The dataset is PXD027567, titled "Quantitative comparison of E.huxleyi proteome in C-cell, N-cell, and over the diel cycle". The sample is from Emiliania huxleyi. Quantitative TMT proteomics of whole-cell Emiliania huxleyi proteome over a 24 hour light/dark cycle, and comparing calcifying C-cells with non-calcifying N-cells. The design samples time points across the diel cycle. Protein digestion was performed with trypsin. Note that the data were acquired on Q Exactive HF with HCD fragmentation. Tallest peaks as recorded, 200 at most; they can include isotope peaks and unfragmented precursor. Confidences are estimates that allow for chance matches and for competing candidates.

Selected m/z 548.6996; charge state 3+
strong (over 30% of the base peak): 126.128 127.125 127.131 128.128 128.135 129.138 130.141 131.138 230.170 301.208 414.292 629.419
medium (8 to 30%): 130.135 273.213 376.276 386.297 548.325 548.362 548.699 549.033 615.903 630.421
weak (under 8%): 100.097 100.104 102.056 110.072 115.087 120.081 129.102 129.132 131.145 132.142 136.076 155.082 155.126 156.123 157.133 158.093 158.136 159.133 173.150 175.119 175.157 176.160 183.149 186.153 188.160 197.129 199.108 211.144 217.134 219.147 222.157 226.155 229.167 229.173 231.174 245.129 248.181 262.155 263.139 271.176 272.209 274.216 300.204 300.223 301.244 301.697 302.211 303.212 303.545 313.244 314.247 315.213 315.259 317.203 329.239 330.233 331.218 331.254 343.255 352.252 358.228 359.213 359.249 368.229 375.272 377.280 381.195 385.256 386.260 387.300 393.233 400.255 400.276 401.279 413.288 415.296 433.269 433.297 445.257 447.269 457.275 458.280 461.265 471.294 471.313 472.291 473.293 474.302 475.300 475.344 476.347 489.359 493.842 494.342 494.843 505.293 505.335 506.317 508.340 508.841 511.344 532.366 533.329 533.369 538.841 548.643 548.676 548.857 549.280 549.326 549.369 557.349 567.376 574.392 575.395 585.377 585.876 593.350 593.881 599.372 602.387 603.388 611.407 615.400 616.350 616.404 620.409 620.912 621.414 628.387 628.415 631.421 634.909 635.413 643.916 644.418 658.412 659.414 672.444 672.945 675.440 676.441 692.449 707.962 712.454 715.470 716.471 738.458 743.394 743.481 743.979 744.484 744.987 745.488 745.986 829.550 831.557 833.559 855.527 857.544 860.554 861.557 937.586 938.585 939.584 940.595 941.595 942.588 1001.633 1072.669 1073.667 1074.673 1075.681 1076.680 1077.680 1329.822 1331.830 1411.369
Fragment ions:
376.276 → y1
475.344 → y2
532.366 → y3
629.419 → y4
315.213 → y4²⁺
493.842 → y5²⁺
567.376 → y6²⁺
615.903 → y7²⁺
672.444 → y8²⁺
301.208 → b1
414.292 → b2
511.344 → b3
658.412 → b4
508.340 → b5²⁺
585.377 → b7²⁺
634.909 → b8²⁺
359.249 → y1-NH3
611.407 → y4-H2O
273.213 → a1
386.297 → a2
630.421 → a4
548.699 → parent³⁺
155.082 → int PG
183.149 → int LP-CO
211.144 → int LP
217.134 → int PF-CO
245.129 → int PF
505.335 → int FK(tmt)
602.387 → int PFK(tmt)
715.470 → int LPFK(tmt)
855.527 → int PFK(tmt)PGV
120.081 → imm F
230.170 → cleaved tag
126.128 → tag reporter
127.125 → tag reporter
127.131 → tag reporter
128.128 → tag reporter
128.135 → tag reporter
129.132 → tag reporter
129.138 → tag reporter
130.135 → tag reporter
130.141 → tag reporter
131.138 → tag reporter
131.145 → tag reporter
132.142 → tag reporter isotope
231.174 → cleaved tag isotope
274.216 → a1 isotope
302.211 → b1 isotope
303.212 → b1 2nd isotope
377.280 → y1 isotope
387.300 → a2 isotope
415.296 → b2 isotope
476.347 → y2 isotope
494.342 → y5²⁺ isotope
494.843 → y5²⁺ 2nd isotope
508.841 → b5²⁺ isotope
533.369 → y3 isotope
549.033 → parent³⁺ isotope
549.369 → parent³⁺ 2nd isotope
585.876 → b7²⁺ isotope
603.388 → int PFK(tmt) isotope
616.404 → y7²⁺ isotope
631.421 → a4 isotope
635.413 → b8²⁺ isotope
659.414 → b4 isotope
672.945 → y8²⁺ isotope
716.471 → int LPFK(tmt) isotope
What it could be:
- (tmt)-ALPFK(tmt)PGVK(tmt): confident, 99%
Modified residues: a TMT 6/10/11-plex tag on the N-terminus, a TMT 6/10/11-plex tag on K5 and a TMT 6/10/11-plex tag on K9
Calculated monoisotopic mass: 1643.0743 Da
Precursor mass error: +1.6 ppm
Bond coverage: 8 of 8
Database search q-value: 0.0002
Organism: Emiliania huxleyi